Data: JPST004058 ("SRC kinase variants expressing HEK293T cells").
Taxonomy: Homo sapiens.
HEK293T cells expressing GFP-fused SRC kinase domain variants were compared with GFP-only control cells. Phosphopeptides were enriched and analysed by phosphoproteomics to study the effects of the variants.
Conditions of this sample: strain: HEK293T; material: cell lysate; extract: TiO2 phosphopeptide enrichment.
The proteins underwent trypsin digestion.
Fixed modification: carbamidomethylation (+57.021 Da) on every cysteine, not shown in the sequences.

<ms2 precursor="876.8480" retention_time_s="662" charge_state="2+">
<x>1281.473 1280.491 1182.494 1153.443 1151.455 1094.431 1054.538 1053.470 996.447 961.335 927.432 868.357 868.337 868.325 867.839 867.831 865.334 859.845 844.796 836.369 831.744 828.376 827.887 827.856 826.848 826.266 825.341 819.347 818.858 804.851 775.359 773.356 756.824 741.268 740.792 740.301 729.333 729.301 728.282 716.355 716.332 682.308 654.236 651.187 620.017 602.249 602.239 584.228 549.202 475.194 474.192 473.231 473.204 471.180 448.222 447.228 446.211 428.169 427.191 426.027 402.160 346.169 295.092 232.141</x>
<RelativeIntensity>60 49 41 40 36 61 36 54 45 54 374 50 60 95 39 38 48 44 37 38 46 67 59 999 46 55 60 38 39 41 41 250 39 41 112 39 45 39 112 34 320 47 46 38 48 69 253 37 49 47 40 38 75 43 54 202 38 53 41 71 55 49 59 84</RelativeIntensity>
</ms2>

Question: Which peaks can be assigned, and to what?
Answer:
y2+ 232.141
y4+ 447.228
y7+ 716.332
y8+ 773.356
y10+ 927.432
y11+ 1094.431
y12+ 1151.455
y13+ 1280.491
y15++ 740.301
b4+ 402.160
b5+ 473.204
b6+ 602.239
b8+ 826.266
y6-NH3+ 602.249
y11-H3PO4+ 996.447
y12-H3PO4+ 1053.470
b6-H2O+ 584.228
b8-H3PO4+ 728.282
b9-H3PO4+ 825.341
prec-H3PO4++ 827.856
prec-H2O++ 867.839
prec-NH3++ 868.337

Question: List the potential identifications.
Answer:
* SGEQAEGS(ph)PGGPGDSQGR, 99%

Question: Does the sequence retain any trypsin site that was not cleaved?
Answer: Count: 0.

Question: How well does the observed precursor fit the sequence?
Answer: The calculated value is m/z 876.8447, and the resulting error is +3.8 ppm.

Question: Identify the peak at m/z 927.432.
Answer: Identity of m/z 927.432: y10+ - the last 10 residues (PGGPGDSQGR), charge 1+.